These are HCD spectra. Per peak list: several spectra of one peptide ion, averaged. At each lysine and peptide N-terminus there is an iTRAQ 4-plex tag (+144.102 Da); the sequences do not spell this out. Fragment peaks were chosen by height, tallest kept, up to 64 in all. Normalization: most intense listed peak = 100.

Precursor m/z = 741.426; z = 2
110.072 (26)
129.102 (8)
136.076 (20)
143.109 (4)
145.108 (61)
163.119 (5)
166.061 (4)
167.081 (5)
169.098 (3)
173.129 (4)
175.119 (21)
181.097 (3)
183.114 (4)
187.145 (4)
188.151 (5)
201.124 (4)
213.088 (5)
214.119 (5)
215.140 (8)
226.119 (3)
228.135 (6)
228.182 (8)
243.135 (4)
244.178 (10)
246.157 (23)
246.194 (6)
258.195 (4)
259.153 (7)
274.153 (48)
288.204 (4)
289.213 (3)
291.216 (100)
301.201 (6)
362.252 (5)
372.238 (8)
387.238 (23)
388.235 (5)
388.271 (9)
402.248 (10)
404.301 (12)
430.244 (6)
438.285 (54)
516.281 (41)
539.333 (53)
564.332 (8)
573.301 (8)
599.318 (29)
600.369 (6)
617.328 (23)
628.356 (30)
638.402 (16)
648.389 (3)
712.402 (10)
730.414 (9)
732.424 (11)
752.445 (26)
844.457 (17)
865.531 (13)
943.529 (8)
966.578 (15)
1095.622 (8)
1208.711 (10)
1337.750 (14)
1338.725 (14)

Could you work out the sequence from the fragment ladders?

The uncharged mass of the precursor at m/z 741.426 (2+) is 1480.837 Da.

y ladder, starting at 19.018 for water plus a proton, read from the C-terminus:
y1 291.216: +272.198 = K(+144.10)
y2 438.285: +147.069 = F
y3 539.333: +101.048 = T
y4 638.402: +99.069 = V
y5 752.445: +114.043 = N
y6 865.531: +113.086 = L/I
y7 966.578: +101.047 = T
y8 1095.622: +129.044 = E
y9 1208.711: +113.089 = L/I
End of the y ladder to MH+: 273.13 = E with the terminal +144.10

b series, read from the N-terminus, starting from a proton (1.007):
b1 274.153: +273.146 = E with the terminal +144.10
b2 387.238: +113.085 = L/I
b3 516.281: +129.043 = E
b4 617.328: +101.047 = T
b5 730.414: +113.086 = L/I
b6 844.457: +114.043 = N
b7 943.529: +99.072 = V
Delta (MH+ - H2O - last b): 520.31 = a stretch that the mass alone does not identify

The sequence assigned to this spectrum is ELETLNVTFK, and its computed mass is 1480.838 Da. Note that the steps do not separate L from I.

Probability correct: 0.99
Explained peaks:
291.22 y1
438.29 y2
539.33 y3
638.40 y4
752.45 y5
865.53 y6
966.58 y7
1095.62 y8
1208.71 y9
274.15 b1
387.24 b2
516.28 b3
617.33 b4
730.41 b5
844.46 b6
943.53 b7
599.32 b4-H2O
712.40 b5-H2O
246.16 a1
732.42 parent-H2O 2+
173.13 internal VT-CO
183.11 internal VT-H2O
187.15 internal TL-CO
201.12 internal VT
214.12 internal NV
215.14 internal TL
228.14 internal LN
243.14 internal LE
145.11 intact tag
388.24 b2 isotope